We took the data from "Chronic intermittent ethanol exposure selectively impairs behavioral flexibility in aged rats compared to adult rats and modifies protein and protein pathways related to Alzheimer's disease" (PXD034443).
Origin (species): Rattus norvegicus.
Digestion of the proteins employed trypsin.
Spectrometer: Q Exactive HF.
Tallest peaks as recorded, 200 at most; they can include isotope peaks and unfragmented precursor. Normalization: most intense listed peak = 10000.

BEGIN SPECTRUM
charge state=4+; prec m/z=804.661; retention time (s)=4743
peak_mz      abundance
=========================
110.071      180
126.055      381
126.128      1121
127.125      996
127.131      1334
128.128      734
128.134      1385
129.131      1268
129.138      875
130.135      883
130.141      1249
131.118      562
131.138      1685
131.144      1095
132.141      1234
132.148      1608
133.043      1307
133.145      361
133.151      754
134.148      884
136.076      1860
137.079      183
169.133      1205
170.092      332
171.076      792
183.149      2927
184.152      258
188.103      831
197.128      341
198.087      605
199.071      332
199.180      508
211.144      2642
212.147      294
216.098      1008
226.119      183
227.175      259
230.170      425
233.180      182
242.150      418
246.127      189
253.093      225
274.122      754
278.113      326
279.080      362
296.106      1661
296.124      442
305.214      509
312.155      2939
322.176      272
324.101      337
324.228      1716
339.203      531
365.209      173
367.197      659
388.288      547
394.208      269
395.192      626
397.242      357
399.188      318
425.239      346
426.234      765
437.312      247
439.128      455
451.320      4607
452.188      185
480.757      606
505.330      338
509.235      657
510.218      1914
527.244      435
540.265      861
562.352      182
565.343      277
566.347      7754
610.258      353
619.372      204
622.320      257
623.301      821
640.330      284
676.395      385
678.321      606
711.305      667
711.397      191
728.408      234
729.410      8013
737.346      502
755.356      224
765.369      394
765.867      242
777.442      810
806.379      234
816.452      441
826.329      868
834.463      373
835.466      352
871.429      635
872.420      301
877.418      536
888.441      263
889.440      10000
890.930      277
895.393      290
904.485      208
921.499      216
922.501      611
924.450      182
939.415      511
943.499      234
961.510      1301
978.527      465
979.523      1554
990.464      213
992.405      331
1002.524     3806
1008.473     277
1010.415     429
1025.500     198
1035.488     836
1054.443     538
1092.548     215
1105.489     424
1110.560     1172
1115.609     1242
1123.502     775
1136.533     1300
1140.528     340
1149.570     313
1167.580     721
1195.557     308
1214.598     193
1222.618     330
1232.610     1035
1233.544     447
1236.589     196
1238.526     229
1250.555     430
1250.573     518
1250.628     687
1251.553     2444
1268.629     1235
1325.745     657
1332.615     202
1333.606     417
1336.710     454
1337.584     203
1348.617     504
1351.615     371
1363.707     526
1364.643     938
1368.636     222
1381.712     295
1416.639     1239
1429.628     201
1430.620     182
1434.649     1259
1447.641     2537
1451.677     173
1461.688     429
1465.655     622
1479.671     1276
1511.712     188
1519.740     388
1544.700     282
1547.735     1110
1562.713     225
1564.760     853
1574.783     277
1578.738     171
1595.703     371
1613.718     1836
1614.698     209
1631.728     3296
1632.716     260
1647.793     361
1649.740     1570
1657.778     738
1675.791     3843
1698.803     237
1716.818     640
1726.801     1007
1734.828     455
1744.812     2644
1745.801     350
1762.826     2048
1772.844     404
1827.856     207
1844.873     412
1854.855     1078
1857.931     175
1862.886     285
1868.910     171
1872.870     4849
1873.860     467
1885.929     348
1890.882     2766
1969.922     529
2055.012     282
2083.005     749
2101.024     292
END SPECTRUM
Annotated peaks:
110.071	Imm-H
126.128	reporter ion
127.125	reporter ion
127.131	reporter ion
128.128	reporter ion
128.134	reporter ion
129.131	reporter ion
129.138	reporter ion
130.135	reporter ion
130.141	reporter ion
131.138	reporter ion
131.144	reporter ion
132.141	reporter ion
132.148	reporter ion
133.043	Imm-C(cam)
133.145	reporter ion
133.151	reporter ion
134.148	reporter ion
136.076	Imm-Y
137.079	Imm-Y 13C
169.133	int(PV-CO)
183.149	int(PL-CO)
184.152	int(PL-CO) 13C
188.103	a2
197.128	int(PV)
198.087	b2-H2O
199.071	b2-NH3
199.180	int(LL-CO)
211.144	int(PL)
212.147	int(PL) 13C
216.098	b2
226.119	int(QP)
227.175	int(LL)
242.150	int(LQ)
246.127	int(IC(+57.02)-CO)
253.093	int(HD)
274.122	int(IC(+57.02))
296.106	int(C(+57.02)Y-CO)
296.124	b3-NH3
305.214	intact tag
312.155	int(PVD)
324.101	int(C(+57.02)Y)
324.228	int(PLL)
339.203	int(LQP)
365.209	y3++
394.208	b4-H2O
395.192	b4-NH3
399.188	int(SPVD)
425.239	int(PVDI)
426.234	int(PSLQ)
437.312	int(PLLI)
439.128	int(C(+57.02)YD)
451.320	y1
452.188	int(AQHD)
509.235	b5-H2O
510.218	b5-NH3
527.244	b5
540.265	int(PVDID)
566.347	y2
622.320	b6-H2O
623.301	b6-NH3
640.330	b6
711.397	y3-H2O
729.410	y3
737.346	b7-H2O
755.356	b7
871.429	y4-H2O
872.420	y4-NH3
889.440	y4
1002.524	y5
1115.609	y6
1195.557	b12-H2O
1222.618	y19-NH3++
1325.745	y8
1332.615	b13-H2O
1333.606	b13-NH3
1447.641	b14-H2O
1465.655	b14
1544.700	b15-H2O
1562.713	b15
1631.728	b16-H2O
1649.740	b16
1734.828	a17
1744.812	b17-H2O
1745.801	b17-H2O 13C
1762.826	b17
1862.886	a18
1872.870	b18-H2O
1873.860	b18-H2O 13C
1890.882	b18
1969.922	b19-H2O
2083.005	b20-H2O
2101.024	b20
Possible sequences:
1) QSPVDIDTGTAQHDPSLQPLLIC(+57.02)YDK(+304.21) (confidence 90%)
Mods: carbamidomethylation on C23 and a TMTpro tag on K26 | Calculated mass: 3214.6141 Da | Explained intensity: 66% | Bonds covered: 15 of 25 | Source protein: Carbonic anhydrase 2 (Ca2, P27139) | Precursor neutral mass: 3214.615 Da